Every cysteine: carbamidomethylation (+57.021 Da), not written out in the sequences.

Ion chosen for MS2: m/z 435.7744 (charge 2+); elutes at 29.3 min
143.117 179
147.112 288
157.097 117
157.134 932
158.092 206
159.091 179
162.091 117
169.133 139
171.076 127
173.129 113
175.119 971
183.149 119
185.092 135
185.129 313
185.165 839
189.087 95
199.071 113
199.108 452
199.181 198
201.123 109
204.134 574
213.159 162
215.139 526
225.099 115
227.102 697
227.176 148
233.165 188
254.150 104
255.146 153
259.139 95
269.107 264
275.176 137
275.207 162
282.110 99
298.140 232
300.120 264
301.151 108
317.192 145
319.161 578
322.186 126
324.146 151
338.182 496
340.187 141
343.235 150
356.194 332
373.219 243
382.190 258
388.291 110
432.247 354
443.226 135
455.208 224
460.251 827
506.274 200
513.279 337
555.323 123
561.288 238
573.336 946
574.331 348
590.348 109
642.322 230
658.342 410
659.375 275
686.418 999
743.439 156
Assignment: AIILSPTR, probability 80%; alternatively ALILSPTR, probability 15%
I/L variants: identical fragment masses.
Observed mass: 869.534 Da
Peak assignments for the leading candidate:
y1 175.119
y3 373.219
y4 460.251
y5 573.336
y6 686.418
b2 185.129
y1-NH3 158.092
y2-NH3 259.139
y3-NH3 356.194
y4-NH3 443.226
y5-H2O 555.323
a2 157.134

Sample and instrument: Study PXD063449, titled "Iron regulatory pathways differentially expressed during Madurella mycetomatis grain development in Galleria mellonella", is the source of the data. The sample under study is from Madurella mycetomatis. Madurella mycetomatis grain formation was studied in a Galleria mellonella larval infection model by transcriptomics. The sample: strain: MM55; material: mycelia; treatment: iron limitation; time: 7 days; medium: iron-deplete yeast nitrogen base with glucose and glutamine, pH 6.5; extract: SDS lysate, FASP tryptic digest. Peptides were produced with trypsin as the protease. Mass spectrometer: Q Exactive. Fragmentation method: HCD.